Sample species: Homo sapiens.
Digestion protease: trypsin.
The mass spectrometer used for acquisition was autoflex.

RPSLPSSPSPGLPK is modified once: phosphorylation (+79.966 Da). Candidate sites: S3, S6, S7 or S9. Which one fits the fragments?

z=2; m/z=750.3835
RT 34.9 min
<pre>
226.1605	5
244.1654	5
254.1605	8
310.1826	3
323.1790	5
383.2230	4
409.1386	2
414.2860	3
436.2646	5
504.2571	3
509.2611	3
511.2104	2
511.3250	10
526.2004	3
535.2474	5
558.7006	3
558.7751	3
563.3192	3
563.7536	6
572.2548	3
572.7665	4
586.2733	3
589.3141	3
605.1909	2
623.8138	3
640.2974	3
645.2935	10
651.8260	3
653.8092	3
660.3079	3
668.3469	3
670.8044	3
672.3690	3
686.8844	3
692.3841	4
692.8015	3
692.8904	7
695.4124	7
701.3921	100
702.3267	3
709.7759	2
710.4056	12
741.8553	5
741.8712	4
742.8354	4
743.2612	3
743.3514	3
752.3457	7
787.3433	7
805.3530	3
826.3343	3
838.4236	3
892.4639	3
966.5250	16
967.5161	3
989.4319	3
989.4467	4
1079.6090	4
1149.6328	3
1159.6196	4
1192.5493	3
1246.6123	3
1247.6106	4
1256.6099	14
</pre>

Site: S3. Peptide: RPS[Phospho]LPSSPSPGLPK. A modification at S3 accounts for y10 at 966.5250 and y11 at 1079.6090, whereas one at S6 does not. y10 at 966.5250 and y11 at 1079.6090 can be matched with the modification on S3, but not with it on S7. Fits S3, not S9: y7 at 695.4124, y10 at 966.5250 and y11 at 1079.6090.

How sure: 99%
Ions assigned: [(244.1654, "y2"), (254.1605, "b2"), (323.1790, "b3-H3PO4"), (436.2646, "b4-H3PO4"), (511.3250, "y5"), (535.2474, "b10-NH3++"), (563.7536, "b11-NH3++"), (572.2548, "b11++"), (623.8138, "y12++"), (695.4124, "y7"), (701.3921, "precursor-H3PO4++"), (741.8712, "precursor-NH3++"), (787.3433, "b7-H2O"), (805.3530, "b7"), (966.5250, "y10"), (989.4467, "b9"), (1079.6090, "y11"), (1246.6123, "y12"), (1247.6106, "y12 iso1"), (1256.6099, "b12")]